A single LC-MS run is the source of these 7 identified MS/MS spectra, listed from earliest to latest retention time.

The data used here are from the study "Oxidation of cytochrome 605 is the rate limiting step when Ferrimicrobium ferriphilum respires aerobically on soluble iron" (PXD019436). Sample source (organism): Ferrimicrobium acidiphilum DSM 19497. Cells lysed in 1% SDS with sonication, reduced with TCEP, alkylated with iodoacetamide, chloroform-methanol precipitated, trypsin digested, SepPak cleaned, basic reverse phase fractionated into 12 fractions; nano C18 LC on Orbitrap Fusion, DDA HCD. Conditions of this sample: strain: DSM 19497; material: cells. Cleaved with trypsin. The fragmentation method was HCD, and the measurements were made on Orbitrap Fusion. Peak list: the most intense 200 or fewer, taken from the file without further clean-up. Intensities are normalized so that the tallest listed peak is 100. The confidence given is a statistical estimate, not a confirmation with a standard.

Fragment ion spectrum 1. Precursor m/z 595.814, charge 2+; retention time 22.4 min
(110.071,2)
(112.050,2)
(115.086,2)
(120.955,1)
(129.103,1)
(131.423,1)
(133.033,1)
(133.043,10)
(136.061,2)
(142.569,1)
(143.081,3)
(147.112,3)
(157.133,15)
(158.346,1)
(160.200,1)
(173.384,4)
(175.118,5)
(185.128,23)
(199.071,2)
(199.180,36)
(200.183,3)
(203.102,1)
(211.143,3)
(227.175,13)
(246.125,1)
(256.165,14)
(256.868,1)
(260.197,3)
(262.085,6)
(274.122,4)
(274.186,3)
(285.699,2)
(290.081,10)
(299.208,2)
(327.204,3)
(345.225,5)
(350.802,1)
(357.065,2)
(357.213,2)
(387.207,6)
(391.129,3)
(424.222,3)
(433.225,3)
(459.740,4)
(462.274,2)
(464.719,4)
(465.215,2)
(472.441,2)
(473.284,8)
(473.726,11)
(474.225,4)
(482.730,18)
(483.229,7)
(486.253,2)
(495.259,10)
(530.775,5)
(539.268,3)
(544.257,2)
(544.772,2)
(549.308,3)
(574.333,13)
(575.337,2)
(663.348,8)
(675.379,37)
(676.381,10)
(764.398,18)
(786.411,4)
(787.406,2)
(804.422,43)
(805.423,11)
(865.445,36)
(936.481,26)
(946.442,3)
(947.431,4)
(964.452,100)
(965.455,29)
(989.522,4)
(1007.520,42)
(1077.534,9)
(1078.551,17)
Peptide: LLC[Carbamidomethyl]ETTQAVR
ID confidence: almost certain, 99%
Also possible: none in contention
Elemental formula: C49H87N15O17S | Cleavages seen: 9 of 9 | Precursor neutral mass: 1189.613 Da
Identified fragments:
imm C(cam): 133.043
y(1): 175.118
a(2): 199.180
a(2) M+1: 200.183
internal TT: 203.102
b(2): 227.175
internal LC[Carbamidomethyl]-CO: 246.125
internal C[Carbamidomethyl]E-CO: 262.085
internal LC[Carbamidomethyl]: 274.122
y(2): 274.186
internal C[Carbamidomethyl]E: 290.081
y(3): 345.225
b(3): 387.207
internal C[Carbamidomethyl]ET: 391.129
y(4): 473.284
y(8)-H2O^2+: 473.726
y(8)-H2O^2+ M+1: 474.225
y(8)^2+: 482.730
y(8)^2+ M+1: 483.229
y(9)^2+: 539.268
y(5): 574.333
y(5) M+1: 575.337
y(6): 675.379
y(6) M+1: 676.381
y(7)-H2O: 786.411
y(7): 804.422
y(7) M+1: 805.423
y(8)-H2O: 946.442
y(8)-NH3: 947.431
y(8): 964.452
y(8) M+1: 965.455
y(9): 1077.534
Probably co-isolated: LAAATTNSAMIK, charge 2, m/z 596.32; its peaks: y(1) 147.112, b(2) 185.128, b(3) 256.165, y(2) 260.197, b(4) 327.204, y(4) 462.274, y(5) 549.308, y(6) 663.348, y(7) 764.398, y(8) 865.445, y(9) 936.481, y(10) 1007.520, y(11) 1078.551

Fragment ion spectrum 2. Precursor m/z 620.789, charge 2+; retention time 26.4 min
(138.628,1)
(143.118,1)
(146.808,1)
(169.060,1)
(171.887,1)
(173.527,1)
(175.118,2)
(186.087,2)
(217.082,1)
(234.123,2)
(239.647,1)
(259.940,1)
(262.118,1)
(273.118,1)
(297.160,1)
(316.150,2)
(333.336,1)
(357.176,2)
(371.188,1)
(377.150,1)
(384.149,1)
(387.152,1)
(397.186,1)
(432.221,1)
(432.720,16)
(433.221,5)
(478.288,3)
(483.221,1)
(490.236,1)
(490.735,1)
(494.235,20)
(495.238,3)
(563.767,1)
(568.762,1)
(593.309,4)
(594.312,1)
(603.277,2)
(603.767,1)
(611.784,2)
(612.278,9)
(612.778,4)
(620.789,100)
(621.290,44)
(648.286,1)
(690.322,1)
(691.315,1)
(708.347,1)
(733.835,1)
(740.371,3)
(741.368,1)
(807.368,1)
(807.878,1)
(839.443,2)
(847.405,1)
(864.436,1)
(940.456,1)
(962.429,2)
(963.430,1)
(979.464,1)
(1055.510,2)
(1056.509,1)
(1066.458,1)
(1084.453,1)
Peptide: NFDGVDDFRR
ID confidence: almost certain, 99%
Also possible: none in contention
Elemental formula: C53H77N17O18 | Cleavages seen: 7 of 9 | Precursor neutral mass: 1239.563 Da
Identified fragments:
y(1): 175.118
a(2): 234.123
b(2): 262.118
b(3): 377.150
internal DGVD: 387.152
y(7)^2+: 432.720
y(7)^2+ M+1: 433.221
y(3): 478.288
y(8)^2+: 490.236
y(8)^2+ M+1: 490.735
y(9)^2+: 563.767
y(4): 593.309
y(4) M+1: 594.312
precursor-H2O^2+: 611.784
precursor-NH3^2+: 612.278
precursor-NH3^2+ M+1: 612.778
precursor^2+: 620.789
precursor^2+ M+1: 621.290
y(5)-H2O: 690.322
y(5)-NH3: 691.315
y(5): 708.347
y(7)-NH3: 847.405
y(7): 864.436
y(8)-NH3: 962.429
y(8)-NH3 M+1: 963.430
y(8): 979.464
b(9): 1066.458

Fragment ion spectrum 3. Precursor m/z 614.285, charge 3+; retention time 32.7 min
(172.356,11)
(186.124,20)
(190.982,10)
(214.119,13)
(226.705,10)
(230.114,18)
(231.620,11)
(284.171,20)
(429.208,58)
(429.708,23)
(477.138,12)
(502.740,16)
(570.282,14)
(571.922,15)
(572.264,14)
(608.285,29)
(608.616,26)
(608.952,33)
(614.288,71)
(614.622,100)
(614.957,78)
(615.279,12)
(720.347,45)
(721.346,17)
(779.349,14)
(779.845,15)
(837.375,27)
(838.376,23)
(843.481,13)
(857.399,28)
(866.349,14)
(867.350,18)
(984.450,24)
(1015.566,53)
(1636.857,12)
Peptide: RTFWEHFSYSTDHK
ID confidence: highly likely, 90%
Also possible: none in contention
Elemental formula: C85H113N23O24 | Cleavages seen: 4 of 13 | Precursor neutral mass: 1839.833 Da
Identified fragments:
y(2): 284.171
b(6)^2+: 429.208
b(6)^2+ M+1: 429.708
b(7)^2+: 502.740
precursor-H2O^3+: 608.285
precursor-H2O^3+ M+1: 608.616
precursor-H2O^3+ M+2: 608.952
precursor^3+: 614.288
precursor^3+ M+1: 614.622
precursor^3+ M+2: 614.957
b(5): 720.347
b(5) M+1: 721.346
b(12)^2+: 779.349
b(12)^2+ M+1: 779.845
y(7): 837.375
y(7) M+1: 838.376
b(6): 857.399
y(8): 984.450

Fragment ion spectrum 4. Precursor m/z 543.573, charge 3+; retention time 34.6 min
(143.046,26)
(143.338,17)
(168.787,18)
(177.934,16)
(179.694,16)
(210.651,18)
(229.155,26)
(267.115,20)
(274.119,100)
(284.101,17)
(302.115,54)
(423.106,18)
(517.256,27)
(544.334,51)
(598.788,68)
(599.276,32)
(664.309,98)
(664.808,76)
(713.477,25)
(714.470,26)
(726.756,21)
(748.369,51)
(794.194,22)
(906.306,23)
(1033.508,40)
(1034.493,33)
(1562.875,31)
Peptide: DWMYDAVHDSYVK
ID confidence: highly likely, 90%
Also possible: none in contention
Elemental formula: C74H101N17O23S | Cleavages seen: 4 of 12 | Precursor neutral mass: 1627.697 Da
Identified fragments:
y(2)-NH3: 229.155
a(2): 274.119
b(2): 302.115
y(9)^2+: 517.256
y(10)^2+: 598.788
y(11)^2+: 664.309
y(11)^2+ M+1: 664.808
y(6): 748.369
y(9): 1033.508

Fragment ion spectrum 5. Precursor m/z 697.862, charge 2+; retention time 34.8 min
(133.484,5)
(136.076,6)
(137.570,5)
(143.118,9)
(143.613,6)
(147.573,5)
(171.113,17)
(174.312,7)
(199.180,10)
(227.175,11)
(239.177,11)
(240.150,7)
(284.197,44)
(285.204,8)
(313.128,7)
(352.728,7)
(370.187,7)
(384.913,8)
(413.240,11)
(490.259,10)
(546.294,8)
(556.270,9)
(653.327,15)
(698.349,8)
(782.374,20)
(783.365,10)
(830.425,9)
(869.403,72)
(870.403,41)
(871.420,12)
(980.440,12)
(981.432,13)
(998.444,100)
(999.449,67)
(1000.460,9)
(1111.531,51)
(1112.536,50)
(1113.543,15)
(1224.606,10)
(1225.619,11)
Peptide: GLLLESEYDTVR
ID confidence: almost certain, 99%
Also possible: none in contention
Elemental formula: C61H99N15O22 | Cleavages seen: 7 of 11 | Precursor neutral mass: 1393.709 Da
Identified fragments:
imm Y: 136.076
a(2): 143.118
b(2): 171.113
internal LL-CO: 199.180
internal LL: 227.175
b(3): 284.197
b(3) M+1: 285.204
y(4): 490.259
y(9)^2+: 556.270
y(5): 653.327
y(6): 782.374
y(7): 869.403
y(7) M+1: 870.403
y(8)-H2O: 980.440
y(8): 998.444
y(8) M+1: 999.449
y(8) M+2: 1000.460
y(9): 1111.531
y(9) M+1: 1112.536
y(9) M+2: 1113.543
y(10): 1224.606
y(10) M+1: 1225.619

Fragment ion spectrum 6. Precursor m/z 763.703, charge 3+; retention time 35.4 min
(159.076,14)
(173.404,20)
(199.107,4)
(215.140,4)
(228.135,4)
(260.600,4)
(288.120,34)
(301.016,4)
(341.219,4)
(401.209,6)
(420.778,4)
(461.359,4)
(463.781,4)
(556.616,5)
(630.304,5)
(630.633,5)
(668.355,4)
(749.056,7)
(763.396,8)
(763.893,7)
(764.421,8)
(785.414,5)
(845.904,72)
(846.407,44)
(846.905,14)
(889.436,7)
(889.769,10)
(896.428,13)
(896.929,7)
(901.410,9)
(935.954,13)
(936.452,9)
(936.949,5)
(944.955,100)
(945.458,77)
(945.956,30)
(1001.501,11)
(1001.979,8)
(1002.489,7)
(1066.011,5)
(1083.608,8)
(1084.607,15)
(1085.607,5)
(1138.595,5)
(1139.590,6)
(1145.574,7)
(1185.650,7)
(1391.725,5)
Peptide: SAELPTPSDDSFKEFYLGSAK
ID confidence: highly likely, 90%
Also possible: none in contention
Elemental formula: C103H153N23O36 | Cleavages seen: 6 of 20 | Precursor neutral mass: 2288.087 Da
Identified fragments:
b(2): 159.076
internal PT: 199.107
b(3): 288.120
b(4): 401.209
y(7): 785.414
y(15)^2+: 845.904
y(15)^2+ M+1: 846.407
y(15)^2+ M+2: 846.905
y(16)^2+: 896.428
y(16)^2+ M+1: 896.929
y(17)-H2O^2+: 935.954
y(17)-H2O^2+ M+1: 936.452
y(17)-H2O^2+ M+2: 936.949
y(17)^2+: 944.955
y(17)^2+ M+1: 945.458
y(17)^2+ M+2: 945.956
y(18)^2+: 1001.501
y(19)^2+: 1066.011

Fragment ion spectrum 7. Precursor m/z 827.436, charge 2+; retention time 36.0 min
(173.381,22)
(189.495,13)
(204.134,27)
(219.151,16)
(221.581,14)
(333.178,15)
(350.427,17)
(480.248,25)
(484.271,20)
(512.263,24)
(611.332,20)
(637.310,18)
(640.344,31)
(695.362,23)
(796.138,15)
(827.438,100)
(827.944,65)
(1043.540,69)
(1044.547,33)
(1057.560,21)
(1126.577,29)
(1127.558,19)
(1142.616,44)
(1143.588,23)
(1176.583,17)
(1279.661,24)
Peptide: VFQHVTLSYVFEGK
ID confidence: highly likely, 90%
Also possible: none in contention
Elemental formula: C79H116N18O21 | Cleavages seen: 6 of 13 | Precursor neutral mass: 1652.857 Da
Identified fragments:
y(2): 204.134
a(2): 219.151
y(3): 333.178
y(4): 480.248
a(4): 484.271
b(4): 512.263
b(5): 611.332
y(11)^2+: 640.344
b(6)-NH3: 695.362
precursor^2+: 827.438
precursor^2+ M+1: 827.944
y(9): 1043.540
y(9) M+1: 1044.547
b(9)-H2O: 1057.560
y(10): 1142.616
y(11): 1279.661